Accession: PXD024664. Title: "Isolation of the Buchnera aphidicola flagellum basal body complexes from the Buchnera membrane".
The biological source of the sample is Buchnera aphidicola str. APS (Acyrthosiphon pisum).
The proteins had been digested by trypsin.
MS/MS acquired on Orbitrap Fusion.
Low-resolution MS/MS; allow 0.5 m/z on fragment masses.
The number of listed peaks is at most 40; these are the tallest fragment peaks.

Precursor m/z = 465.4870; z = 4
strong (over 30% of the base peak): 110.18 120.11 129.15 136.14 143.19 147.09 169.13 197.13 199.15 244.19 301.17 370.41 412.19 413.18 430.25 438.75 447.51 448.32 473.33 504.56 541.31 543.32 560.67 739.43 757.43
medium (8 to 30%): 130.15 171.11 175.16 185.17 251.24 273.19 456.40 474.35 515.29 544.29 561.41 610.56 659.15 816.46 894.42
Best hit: HYEIPVILHTDHC[Carbamidomethyl]PK (prob. 99%)
Modified residues: carbamidomethylation on C13 | Calculated mass: 1857.9196 Da | Bonds covered: 11 of 14 | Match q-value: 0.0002 | Protein: Fructose-bisphosphate aldolase class 2 (fbaA, P57526) | Residues: 99-113 | Observed mass: 1857.919 Da | Residues the ladder does not order: H1-Y2, T10-D11, H12-C13
Peaks accounted for: 110.18 is H immonium | 129.15 is y1-18 | 136.14 is Y immonium | 147.09 is y1 | 244.19 is y2 | 273.19 is a2 | 301.17 is b2 | 370.41 is b6(2+) | 412.19 is b3-18 | 413.18 is b3-18+i | 430.25 is b3 | 504.56 is y8(2+) | 515.29 is a4 | 541.31 is y4 | 543.32 is b4 | 544.29 is b4+i | 560.67 is y9(2+) | 610.56 is y10(2+) | 659.15 is y11(2+) | 739.43 is b6 | 757.43 is y6 | 894.42 is y7